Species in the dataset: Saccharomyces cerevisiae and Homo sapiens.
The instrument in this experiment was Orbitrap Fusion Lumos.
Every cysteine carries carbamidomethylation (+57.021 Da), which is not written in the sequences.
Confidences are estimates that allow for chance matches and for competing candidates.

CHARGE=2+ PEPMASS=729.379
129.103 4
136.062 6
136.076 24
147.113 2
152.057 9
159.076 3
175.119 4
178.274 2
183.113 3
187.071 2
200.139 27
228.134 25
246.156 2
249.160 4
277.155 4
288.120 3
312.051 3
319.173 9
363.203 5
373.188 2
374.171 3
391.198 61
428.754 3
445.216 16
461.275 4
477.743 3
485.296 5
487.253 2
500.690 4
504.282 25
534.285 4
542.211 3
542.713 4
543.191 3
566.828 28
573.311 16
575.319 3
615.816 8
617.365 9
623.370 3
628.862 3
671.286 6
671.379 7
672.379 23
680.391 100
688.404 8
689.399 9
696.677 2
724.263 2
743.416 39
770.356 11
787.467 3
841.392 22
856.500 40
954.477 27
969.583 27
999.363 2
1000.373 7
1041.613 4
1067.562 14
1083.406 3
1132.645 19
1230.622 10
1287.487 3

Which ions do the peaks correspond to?
175.119 y1 +R, 319.173 y3 +GS, 543.191 y5 +GS(+79.97), 671.286 y6 +K, 770.356 y7 +V, 841.392 y8 +A, 954.477 y9 +I, 477.743 y9(2+), 1067.562 y10 +I, 534.285 y10(2+), 1230.622 y11 +Y, 615.816 y11(2+), 228.134 b2 +NL, 391.198 b3 +Y, 504.282 b4 +I, 617.365 b5 +I, 688.404 b6 +A, 787.467 b7 +V, 445.216 y5-98, 573.311 y6-98, 743.416 y8-98, 856.500 y9-98, 428.754 y9-98(2+), 969.583 y10-98, 485.296 y10-98(2+), 1132.645 y11-98, 566.828 y11-98(2+), 623.370 y12-98(2+), 373.188 b3-18, 374.171 b3-17, 487.253 b4-17, 671.379 b6-17, 1041.613 b10-98, 200.139 a2, 363.203 a3, 680.391 parent-98(2+), 249.160 internal-LY-28, 277.155 internal-LY, 461.275 internal-YIIA, 136.076 immonium Y

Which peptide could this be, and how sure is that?
NLYIIAVKGS(+79.97)GSR
Match probability: 95%

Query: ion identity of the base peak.
That's parent-98(2+) at m/z 680.391, in other words the whole peptide after loss of phosphoric acid.

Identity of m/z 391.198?
The signal at m/z 391.198 is annotated b3: the first 3 residues (NLY), charge 1+.